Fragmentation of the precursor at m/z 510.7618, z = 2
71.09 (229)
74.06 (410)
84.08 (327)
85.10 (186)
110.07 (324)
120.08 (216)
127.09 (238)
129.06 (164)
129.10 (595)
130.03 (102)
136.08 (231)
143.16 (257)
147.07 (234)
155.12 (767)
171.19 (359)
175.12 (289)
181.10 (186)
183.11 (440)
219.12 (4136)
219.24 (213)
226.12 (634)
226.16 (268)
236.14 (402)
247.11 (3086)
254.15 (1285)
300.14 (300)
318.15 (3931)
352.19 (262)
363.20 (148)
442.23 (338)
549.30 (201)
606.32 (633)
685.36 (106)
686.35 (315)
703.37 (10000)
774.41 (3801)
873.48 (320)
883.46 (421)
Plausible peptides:
* M[Oxidation]VAPGSVTSR (confidence 99%)
Mods: oxidation on M1
Bonds covered: 7 of 9
Measured neutral mass: 1019.509 Da
Interpreted peaks:
71.09 (229) ?
74.06 (410) immonium T
84.08 (327) ?
85.10 (186) ?
110.07 (324) ?
120.08 (216) ?
127.09 (238) ?
129.06 (164) ?
129.10 (595) ?
130.03 (102) ?
136.08 (231) ?
143.16 (257) ?
147.07 (234) ?
155.12 (767) ?
171.19 (359) ?
175.12 (289) y1
181.10 (186) ?
183.11 (440) b2-CH4SO
219.12 (4136) a2
219.24 (213) ?
226.12 (634) int APG
226.16 (268) ?
236.14 (402) ?
247.11 (3086) b2
254.15 (1285) b3-CH4SO
300.14 (300) b3-H2O
318.15 (3931) b3
352.19 (262) y7^2+
363.20 (148) y3
442.23 (338) int PGSVT
549.30 (201) y5
606.32 (633) y6
685.36 (106) y7-H2O
686.35 (315) y7-NH3
703.37 (10000) y7
774.41 (3801) y8
873.48 (320) y9
883.46 (421) ?

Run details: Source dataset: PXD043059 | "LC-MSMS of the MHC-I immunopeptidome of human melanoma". The specimen is from Homo sapiens. Conditions of this sample: extract: MHC class I immunoprecipitated peptides. Measurement was carried out with no protease digestion. The mass spectrometer used for acquisition was orbitrap.